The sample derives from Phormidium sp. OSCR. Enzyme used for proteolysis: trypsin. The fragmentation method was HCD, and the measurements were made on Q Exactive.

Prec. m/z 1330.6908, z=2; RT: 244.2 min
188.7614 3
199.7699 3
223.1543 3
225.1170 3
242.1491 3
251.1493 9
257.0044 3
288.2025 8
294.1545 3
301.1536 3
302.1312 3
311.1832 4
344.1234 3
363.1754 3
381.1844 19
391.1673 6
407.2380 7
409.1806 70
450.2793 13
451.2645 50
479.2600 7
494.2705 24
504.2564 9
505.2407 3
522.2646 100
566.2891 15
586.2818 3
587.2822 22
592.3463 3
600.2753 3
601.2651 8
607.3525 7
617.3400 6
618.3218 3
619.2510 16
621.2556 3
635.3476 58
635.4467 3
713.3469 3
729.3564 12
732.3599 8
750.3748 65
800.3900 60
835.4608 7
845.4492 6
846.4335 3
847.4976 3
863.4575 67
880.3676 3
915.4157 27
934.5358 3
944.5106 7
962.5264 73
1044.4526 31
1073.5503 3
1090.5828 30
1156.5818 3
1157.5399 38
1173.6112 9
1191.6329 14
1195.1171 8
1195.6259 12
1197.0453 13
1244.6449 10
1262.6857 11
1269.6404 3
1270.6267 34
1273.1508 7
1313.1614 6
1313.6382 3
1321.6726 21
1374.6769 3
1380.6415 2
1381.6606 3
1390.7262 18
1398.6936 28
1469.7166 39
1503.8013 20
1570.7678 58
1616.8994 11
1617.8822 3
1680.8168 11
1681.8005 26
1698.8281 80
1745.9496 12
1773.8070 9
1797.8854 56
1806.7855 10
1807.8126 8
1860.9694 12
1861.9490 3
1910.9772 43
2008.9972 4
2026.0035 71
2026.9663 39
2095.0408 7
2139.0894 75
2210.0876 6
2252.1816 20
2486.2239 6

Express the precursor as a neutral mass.
Take the m/z, subtract 1.00728, multiply what remains by 2, and you get 2659.367 Da.

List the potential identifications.
N[+0.9840]GVHIIDLVQTAQLLEDAYDYLR
ID confidence: 90%

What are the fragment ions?
y2 = 288.2025 | y3 = 451.2645 | y4 = 566.2891 | y5 = 729.3564 | y6 = 800.3900 | y7 = 915.4157 | y8 = 1044.4526 | y9 = 1157.5399 | y10 = 1270.6267 | y11 = 1398.6936 | y12 = 1469.7166 | y13 = 1570.7678 | y14 = 1698.8281 | y15 = 1797.8854 | y16 = 1910.9772 | y17 = 2026.0035 | y18 = 2139.0894 | y19 = 2252.1816 | y20²⁺ = 1195.1171 | y21²⁺ = 1244.6449 | y22²⁺ = 1273.1508 | b4 = 409.1806 | b5 = 522.2646 | b6 = 635.3476 | b7 = 750.3748 | b8 = 863.4575 | b9 = 962.5264 | b10 = 1090.5828 | b11 = 1191.6329 | b13 = 1390.7262 | b14 = 1503.8013 | b15 = 1616.8994 | b16 = 1745.9496 | b17 = 1860.9694 | b20 = 2210.0876 | b22 = 2486.2239 | y11-NH3 = 1381.6606 | y14-H2O = 1680.8168 | y14-NH3 = 1681.8005 | b4-H2O = 391.1673 | b5-H2O = 504.2564 | b5-NH3 = 505.2407 | b6-H2O = 617.3400 | b6-NH3 = 618.3218 | b7-H2O = 732.3599 | b8-H2O = 845.4492 | b8-NH3 = 846.4335 | b9-H2O = 944.5106 | b10-NH3 = 1073.5503 | b11-H2O = 1173.6112 | a4 = 381.1844 | a5 = 494.2705 | a6 = 607.3525 | a8 = 835.4608 | a9 = 934.5358 | p-H2O²⁺ = 1321.6726 | int. HI-CO = 223.1543 | int. QL = 242.1491 | int. HI = 251.1493 | int. GVH = 294.1545 | int. GVHI = 407.2380 | int. HIID = 479.2600 | y20²⁺ 13C = 1195.6259

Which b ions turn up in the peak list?
b4, b5, b6, b7, b8, b9, b10, b11, b13, b14, b15, b16, b17, b20 and b22.

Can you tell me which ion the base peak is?
The m/z 522.2646 peak is b5, meaning the first 5 residues (NGVHI), charge 1+.

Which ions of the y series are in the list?
y2, y3, y4, y5, y6, y7, y8, y9, y10, y11, y12, y13, y14, y15, y16, y17, y18, y19, y20, y21 and y22.

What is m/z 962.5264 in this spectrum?
The peak at m/z 962.5264 is b9: the first 9 residues (NGVHIIDLV), charge 1+.